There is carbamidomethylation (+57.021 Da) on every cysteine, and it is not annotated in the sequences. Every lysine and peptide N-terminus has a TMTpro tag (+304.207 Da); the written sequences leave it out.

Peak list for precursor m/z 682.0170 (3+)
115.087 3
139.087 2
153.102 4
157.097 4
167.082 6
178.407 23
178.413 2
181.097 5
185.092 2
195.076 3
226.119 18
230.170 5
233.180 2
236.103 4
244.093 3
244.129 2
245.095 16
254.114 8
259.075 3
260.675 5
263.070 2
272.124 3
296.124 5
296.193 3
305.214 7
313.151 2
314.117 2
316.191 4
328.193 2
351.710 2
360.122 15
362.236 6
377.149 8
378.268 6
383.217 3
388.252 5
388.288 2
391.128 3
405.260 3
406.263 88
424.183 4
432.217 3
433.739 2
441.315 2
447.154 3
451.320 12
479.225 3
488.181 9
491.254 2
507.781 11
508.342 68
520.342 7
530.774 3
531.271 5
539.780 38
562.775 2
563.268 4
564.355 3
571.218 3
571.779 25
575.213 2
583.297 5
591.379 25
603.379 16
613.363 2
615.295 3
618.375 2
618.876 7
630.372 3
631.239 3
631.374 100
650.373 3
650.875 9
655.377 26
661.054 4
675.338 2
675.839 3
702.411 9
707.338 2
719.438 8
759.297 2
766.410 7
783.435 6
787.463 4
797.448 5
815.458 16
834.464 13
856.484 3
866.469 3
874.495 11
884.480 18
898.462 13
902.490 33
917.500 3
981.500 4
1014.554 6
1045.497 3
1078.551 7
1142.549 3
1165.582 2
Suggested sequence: TPQPSSPM[Oxidation]DQM[Oxidation]GK
Est. probability: 99%
PTMs: oxidation on M8 and oxidation on M11
Molecular formula: C73[13C]14H144N18[15N]4O29S2
Error: +1.4 ppm
Matched intensity: 77%
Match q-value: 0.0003
Protein: AT-rich interactive domain-containing protein 1A (ARID1A, O14497)
Order not fixed by the main ion series: P2-Q3, P4-S5
Peak identities: {"b3": 631.374, "b1": 406.263, "y2": 508.342, "y7-CH4SO(2+)": 539.780, "b6": 902.490, "y3": 655.377, "y3-CH4SO": 591.379, "y7(2+)": 571.779, "internal PQ": 226.119, "b6-H2O": 884.480, "b5": 815.458, "internal PM[Oxidation]": 245.095, "a3": 603.379, "internal PM[Oxidation]D": 360.122, "y5": 898.462, "y5-CH4SO": 834.464, "y1": 451.320, "a6": 874.495, "internal PM[Oxidation]DQ": 488.181, "internal PSS-H2O": 254.114, "y4-CH4SO": 719.438, "y7-CH4SO": 1078.551, "whole tag": 305.214, "y4-NH3": 766.410, "y4": 783.435, "internal PS-H2O": 167.082, "a1": 378.268, "b5-H2O": 797.448, "y8-CH4SO(2+)": 583.297, "y6-CH4SO": 981.500, "y7-NH3(2+)": 563.268, "a5": 787.463, "internal PS-CO": 157.097, "y7": 1142.549, "internal M[Oxidation]DQ": 391.128, "y3-CH4SO(2+)": 296.193, "internal DQ": 244.093, "y8(2+)": 615.295, "y10-CH4SO(2+) iso1": 675.839, "internal PSSPM[Oxidation]D": 631.239, "internal PSS": 272.124, "internal SPM[Oxidation]D": 447.154, "y6": 1045.497, "internal PS": 185.092, "y7-H2O(2+)": 562.775, "internal QPS": 313.151, "y3(2+)": 328.193, "y10(2+)": 707.338, "y10-CH4SO(2+)": 675.338, "internal M[Oxidation]D": 263.070, "b3-H2O": 613.363, "y8-CH4SO": 1165.582}

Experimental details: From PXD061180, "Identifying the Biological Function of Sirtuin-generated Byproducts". Origin (species): Homo sapiens. Conditions of this sample: strain: HCT116; material: cell lysate; extract: soluble fraction after 48-58 °C heat gradient; multiplexed treatments: water control, O-acetyl-ADP-ribose, ADP-ribose, nicotinamide, NAD, AMP (1 mM each). Digestion of the proteins employed trypsin. MS2 spectra: HCD, acquired on Orbitrap Fusion Lumos.